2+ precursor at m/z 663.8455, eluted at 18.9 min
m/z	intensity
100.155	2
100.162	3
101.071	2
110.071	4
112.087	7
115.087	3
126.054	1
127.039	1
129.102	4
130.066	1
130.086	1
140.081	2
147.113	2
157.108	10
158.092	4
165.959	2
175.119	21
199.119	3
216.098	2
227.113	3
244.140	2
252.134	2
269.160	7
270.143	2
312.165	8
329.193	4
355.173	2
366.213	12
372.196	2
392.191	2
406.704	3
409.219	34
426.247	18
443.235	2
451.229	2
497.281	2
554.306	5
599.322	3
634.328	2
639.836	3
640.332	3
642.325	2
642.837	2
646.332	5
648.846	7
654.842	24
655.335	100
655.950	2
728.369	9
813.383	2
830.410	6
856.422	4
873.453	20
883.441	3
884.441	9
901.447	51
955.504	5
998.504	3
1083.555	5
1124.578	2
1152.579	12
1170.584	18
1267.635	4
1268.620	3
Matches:
- RSQAGVSSGAPPGR (0.99)
Molecular formula: C53H91N21O19
Mass error: -2.7 ppm
Protein match: Nuclear mitotic apparatus protein 1 (NUMA1, Q14980)
Protein positions: 1886-1899
Taxon: Homo sapiens
Order not shown by the fragments: G5-V6, P12-G13
Interpreted peaks:
100.155	2	?
100.162	3	?
101.071	2	immonium Q
110.071	4	?
112.087	7	immonium R-NH3
115.087	3	?
126.054	1	?
127.039	1	?
129.102	4	?
130.066	1	?
130.086	1	?
140.081	2	?
147.113	2	?
157.108	10	y1-H2O
158.092	4	y1-NH3
165.959	2	?
175.119	21	y1
199.119	3	?
216.098	2	internal-SQ
227.113	3	b2-NH3
244.140	2	b2
252.134	2	internal-PPG
269.160	7	?
270.143	2	?
312.165	8	y3-NH3
329.193	4	y3
355.173	2	b3-NH3
366.213	12	?
372.196	2	b3
392.191	2	?
406.704	3	b9-H2O++
409.219	34	y4-NH3
426.247	18	y4
443.235	2	b4
451.229	2	b10++
497.281	2	y5
554.306	5	y6
599.322	3	b6
634.328	2	?
639.836	3	?
640.332	3	?
642.325	2	?
642.837	2	?
646.332	5	?
648.846	7	?
654.842	24	p-H2O++
655.335	100	p-NH3++
655.950	2	?
728.369	9	y8
813.383	2	b9-NH3
830.410	6	b9
856.422	4	?
873.453	20	a10
883.441	3	b10-H2O
884.441	9	?
901.447	51	b10
955.504	5	y11
998.504	3	b11
1083.555	5	y12
1124.578	2	a13
1152.579	12	b13
1170.584	18	y13
1267.635	4	?
1268.620	3	?

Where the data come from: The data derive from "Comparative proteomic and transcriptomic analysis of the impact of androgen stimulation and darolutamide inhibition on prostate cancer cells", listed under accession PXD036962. Material from Homo sapiens was analysed. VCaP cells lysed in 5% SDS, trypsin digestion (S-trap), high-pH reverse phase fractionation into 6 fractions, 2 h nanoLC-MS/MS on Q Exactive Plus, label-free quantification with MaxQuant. Digest: trypsin. Fragmentation was carried out by HCD, with Q Exactive Plus as the instrument.